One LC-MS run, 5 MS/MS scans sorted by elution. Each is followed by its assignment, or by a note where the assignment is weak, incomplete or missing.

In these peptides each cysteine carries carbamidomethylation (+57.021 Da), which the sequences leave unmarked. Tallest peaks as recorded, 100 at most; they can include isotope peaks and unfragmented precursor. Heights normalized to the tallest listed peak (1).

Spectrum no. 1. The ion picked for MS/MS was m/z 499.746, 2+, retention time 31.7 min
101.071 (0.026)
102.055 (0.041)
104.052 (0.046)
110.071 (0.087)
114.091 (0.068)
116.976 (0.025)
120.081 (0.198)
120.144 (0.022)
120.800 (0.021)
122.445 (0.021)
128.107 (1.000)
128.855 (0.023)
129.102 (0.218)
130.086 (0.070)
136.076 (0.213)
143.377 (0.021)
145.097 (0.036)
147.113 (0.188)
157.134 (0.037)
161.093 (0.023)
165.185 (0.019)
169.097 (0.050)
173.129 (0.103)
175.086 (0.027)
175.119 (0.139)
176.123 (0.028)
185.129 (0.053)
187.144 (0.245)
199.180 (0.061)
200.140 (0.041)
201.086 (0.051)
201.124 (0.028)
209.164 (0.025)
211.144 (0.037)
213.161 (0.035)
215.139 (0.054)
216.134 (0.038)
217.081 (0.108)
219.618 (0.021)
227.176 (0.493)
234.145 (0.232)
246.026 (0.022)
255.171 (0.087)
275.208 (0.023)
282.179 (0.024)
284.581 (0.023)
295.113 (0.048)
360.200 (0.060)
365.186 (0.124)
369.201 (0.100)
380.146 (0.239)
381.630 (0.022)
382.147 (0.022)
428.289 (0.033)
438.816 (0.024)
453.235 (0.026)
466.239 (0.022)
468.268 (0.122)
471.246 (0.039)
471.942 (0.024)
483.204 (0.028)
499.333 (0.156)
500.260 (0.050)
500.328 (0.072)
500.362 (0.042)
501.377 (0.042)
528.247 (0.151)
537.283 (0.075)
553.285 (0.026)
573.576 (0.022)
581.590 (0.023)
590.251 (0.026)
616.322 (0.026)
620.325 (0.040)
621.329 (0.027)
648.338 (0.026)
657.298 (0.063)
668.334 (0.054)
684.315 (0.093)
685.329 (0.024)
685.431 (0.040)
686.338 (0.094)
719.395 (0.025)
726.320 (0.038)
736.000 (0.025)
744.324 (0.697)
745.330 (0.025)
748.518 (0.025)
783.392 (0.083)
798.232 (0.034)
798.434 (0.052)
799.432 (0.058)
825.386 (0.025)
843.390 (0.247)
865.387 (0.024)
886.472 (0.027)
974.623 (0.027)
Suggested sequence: [+42.0106]-LVSEYMSK
Confidence: 99%
Measured neutral mass: 997.477 Da
Peaks accounted for: 102.055 -> E immonium, 104.052 -> M immonium, 128.107 -> a1, 129.102 -> y1-18, 130.086 -> y1-17, 136.076 -> Y immonium, 147.113 -> y1, 216.134 -> y2-18, 217.081 -> int. SE, 227.176 -> a2, 234.145 -> y2, 255.171 -> b2, 295.113 -> int. YM, 365.186 -> y3, 380.146 -> int. SEY, 453.235 -> b4-18, 471.246 -> b4, 528.247 -> y4, 657.298 -> y5, 726.320 -> y6-18, 744.324 -> y6, 745.330 -> y6 13C, 825.386 -> y7-18, 843.390 -> y7

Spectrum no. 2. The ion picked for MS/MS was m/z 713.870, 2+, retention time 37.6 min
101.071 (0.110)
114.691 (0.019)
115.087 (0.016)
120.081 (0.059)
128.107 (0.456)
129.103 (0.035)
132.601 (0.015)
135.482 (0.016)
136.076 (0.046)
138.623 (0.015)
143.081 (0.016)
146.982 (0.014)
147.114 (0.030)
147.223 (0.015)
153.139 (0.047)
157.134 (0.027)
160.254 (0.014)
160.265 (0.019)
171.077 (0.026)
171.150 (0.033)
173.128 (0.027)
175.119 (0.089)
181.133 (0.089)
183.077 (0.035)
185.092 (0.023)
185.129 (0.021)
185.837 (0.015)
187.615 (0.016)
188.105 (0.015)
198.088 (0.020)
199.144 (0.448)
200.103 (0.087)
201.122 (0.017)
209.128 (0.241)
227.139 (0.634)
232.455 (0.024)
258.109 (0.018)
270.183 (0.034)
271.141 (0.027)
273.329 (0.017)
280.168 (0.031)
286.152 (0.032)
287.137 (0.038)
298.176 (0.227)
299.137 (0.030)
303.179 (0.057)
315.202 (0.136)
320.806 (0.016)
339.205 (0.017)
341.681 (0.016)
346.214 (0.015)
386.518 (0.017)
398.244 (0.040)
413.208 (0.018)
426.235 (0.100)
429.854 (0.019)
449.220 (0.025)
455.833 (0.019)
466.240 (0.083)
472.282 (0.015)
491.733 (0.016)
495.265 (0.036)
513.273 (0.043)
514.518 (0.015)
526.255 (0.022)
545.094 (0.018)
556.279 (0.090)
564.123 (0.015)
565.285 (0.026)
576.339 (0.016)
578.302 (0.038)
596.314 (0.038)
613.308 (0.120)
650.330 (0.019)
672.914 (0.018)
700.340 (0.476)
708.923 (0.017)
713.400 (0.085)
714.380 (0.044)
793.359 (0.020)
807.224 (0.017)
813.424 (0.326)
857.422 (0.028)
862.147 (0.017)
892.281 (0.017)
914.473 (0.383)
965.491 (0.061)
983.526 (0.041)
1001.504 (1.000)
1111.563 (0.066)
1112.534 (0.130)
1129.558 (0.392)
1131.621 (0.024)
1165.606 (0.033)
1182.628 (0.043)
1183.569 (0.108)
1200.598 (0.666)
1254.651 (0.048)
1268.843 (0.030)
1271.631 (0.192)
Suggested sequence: [+42.0106]-LAAQSTLSFYQR
Confidence: 99%
Measured neutral mass: 1425.725 Da
Peaks accounted for: 101.071 -> Q immonium, 115.087 -> int. AA-28, 120.081 -> F immonium, 128.107 -> a1, 136.076 -> Y immonium, 143.081 -> int. AA, 173.128 -> int. LS-28, 175.119 -> y1, 199.144 -> a2, 200.103 -> int. AQ, 201.122 -> int. LS, 209.128 -> b2-18, 227.139 -> b2, 270.183 -> a3, 271.141 -> int. AAQ, 280.168 -> b3-18, 286.152 -> y2-17, 287.137 -> int. AQS, 298.176 -> b3, 303.179 -> y2, 426.235 -> b4, 466.240 -> y3, 556.279 -> y9-18^2, 565.285 -> y9^2, 613.308 -> y4, 700.340 -> y5, 813.424 -> y6, 914.473 -> y7, 1001.504 -> y8, 1112.534 -> y9-17, 1129.558 -> y9, 1183.569 -> y10-17, 1200.598 -> y10, 1271.631 -> y11

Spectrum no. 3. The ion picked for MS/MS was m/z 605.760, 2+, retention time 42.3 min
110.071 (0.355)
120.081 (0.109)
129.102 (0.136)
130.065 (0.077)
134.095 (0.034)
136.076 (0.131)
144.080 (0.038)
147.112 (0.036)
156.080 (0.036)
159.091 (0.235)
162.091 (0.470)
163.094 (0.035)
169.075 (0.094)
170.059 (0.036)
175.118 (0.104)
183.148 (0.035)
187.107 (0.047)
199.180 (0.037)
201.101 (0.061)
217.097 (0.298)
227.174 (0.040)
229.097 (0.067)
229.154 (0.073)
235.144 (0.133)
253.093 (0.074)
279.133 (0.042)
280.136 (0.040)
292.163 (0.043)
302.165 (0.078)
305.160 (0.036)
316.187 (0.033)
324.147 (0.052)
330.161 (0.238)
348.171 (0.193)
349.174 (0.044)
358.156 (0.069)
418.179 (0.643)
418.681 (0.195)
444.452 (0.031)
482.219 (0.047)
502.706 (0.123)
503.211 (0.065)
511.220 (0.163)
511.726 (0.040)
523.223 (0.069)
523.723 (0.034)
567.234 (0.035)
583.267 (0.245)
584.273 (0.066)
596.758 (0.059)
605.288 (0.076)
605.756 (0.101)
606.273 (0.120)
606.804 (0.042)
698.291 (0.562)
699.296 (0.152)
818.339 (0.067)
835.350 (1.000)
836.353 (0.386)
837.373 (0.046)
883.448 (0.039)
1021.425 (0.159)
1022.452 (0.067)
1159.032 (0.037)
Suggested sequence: [+42.0106]-FWHDTCFR
Confidence: 99%
Measured neutral mass: 1209.505 Da
Peaks accounted for: 110.071 -> H immonium, 120.081 -> F immonium, 159.091 -> W immonium, 162.091 -> a1, 163.094 -> a1 13C, 175.118 -> y1, 253.093 -> int. HD, 305.160 -> y2-17, 324.147 -> int. WH, 348.171 -> a2, 349.174 -> a2 13C, 358.156 -> b2-18, 418.179 -> y6^2, 418.681 -> y6^2 13C, 482.219 -> y3, 502.706 -> y7-17^2, 503.211 -> y7-17^2 13C, 511.220 -> y7^2, 511.726 -> y7^2 13C, 583.267 -> y4, 584.273 -> y4 13C, 596.758 -> prec-18^2, 605.756 -> prec^2, 698.291 -> y5, 699.296 -> y5 13C, 835.350 -> y6, 836.353 -> y6 13C, 1021.425 -> y7

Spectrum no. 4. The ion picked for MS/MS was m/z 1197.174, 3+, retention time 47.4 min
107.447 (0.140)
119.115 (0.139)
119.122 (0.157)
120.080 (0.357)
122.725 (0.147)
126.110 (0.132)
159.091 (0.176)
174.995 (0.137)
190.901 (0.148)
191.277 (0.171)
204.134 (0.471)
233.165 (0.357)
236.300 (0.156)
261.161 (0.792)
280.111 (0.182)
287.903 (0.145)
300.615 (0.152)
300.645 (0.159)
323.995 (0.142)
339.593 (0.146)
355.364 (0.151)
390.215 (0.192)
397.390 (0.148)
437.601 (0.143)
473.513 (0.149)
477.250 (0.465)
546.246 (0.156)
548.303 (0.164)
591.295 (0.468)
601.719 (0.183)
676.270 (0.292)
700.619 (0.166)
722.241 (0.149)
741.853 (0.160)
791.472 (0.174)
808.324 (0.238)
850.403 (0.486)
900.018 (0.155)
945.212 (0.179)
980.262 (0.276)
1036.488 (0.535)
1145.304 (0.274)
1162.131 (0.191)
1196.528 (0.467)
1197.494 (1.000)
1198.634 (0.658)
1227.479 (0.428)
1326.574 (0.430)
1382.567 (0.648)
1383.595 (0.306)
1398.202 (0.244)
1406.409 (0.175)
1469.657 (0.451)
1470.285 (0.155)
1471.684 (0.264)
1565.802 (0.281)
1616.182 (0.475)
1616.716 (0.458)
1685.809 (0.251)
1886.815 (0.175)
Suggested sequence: LFVPSCTTEGSYEDVQCFSGECWCVNSWGK
Confidence: 60%
Measured neutral mass: 3588.500 Da
Peaks accounted for: 120.080 -> F immonium, 159.091 -> W immonium, 204.134 -> y2, 233.165 -> a2, 261.161 -> b2, 390.215 -> y3, 477.250 -> y4, 591.295 -> y5, 850.403 -> y7, 1036.488 -> y8, 1382.567 -> y11

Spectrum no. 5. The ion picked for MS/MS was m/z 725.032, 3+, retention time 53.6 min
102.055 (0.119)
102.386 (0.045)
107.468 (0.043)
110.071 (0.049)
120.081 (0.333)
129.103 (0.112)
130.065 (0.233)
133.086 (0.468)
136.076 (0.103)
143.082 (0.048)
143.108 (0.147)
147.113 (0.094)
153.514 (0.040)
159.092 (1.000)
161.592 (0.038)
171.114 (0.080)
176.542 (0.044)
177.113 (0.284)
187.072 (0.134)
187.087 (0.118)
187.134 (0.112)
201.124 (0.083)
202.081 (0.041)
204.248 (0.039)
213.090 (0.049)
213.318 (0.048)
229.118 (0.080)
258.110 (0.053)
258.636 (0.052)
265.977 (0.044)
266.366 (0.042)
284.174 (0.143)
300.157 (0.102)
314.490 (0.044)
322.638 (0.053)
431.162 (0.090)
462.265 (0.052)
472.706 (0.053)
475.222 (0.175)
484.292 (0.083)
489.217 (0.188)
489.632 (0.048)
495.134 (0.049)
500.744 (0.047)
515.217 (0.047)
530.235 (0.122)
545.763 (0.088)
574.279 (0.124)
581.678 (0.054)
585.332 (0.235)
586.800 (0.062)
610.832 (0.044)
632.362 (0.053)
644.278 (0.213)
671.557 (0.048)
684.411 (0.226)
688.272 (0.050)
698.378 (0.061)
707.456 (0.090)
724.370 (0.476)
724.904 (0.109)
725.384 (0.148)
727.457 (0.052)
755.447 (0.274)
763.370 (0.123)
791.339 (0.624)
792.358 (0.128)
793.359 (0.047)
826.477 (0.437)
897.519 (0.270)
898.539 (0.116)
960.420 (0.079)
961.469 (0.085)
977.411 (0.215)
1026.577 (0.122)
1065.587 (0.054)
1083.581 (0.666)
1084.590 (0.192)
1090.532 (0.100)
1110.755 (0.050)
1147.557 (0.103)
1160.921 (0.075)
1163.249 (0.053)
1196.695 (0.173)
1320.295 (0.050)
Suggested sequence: M[+15.9949]PDAVNFWLGEAAAVTSLHK
Confidence: 99%
Measured neutral mass: 2172.074 Da
Peaks accounted for: 102.055 -> E immonium, 110.071 -> H immonium, 120.081 -> F immonium, 129.103 -> y1-18, 143.082 -> int. AA, 147.113 -> y1, 159.092 -> W immonium, 171.114 -> int. AV, 187.072 -> int. DA, 201.124 -> int. VT, 213.090 -> int. PD, 258.110 -> int. GEA, 284.174 -> y2, 300.157 -> int. LGE, 431.162 -> b4, 484.292 -> y4, 530.235 -> b5, 585.332 -> y5, 644.278 -> b6, 684.411 -> y6, 755.447 -> y7, 791.339 -> b7, 826.477 -> y8, 897.519 -> y9, 977.411 -> b8, 1026.577 -> y10, 1065.587 -> y11-18, 1083.581 -> y11, 1084.590 -> y11 13C

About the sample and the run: The sample analysed here came from Homo sapiens. The proteins had been digested by trypsin. Fragmentation used: HCD.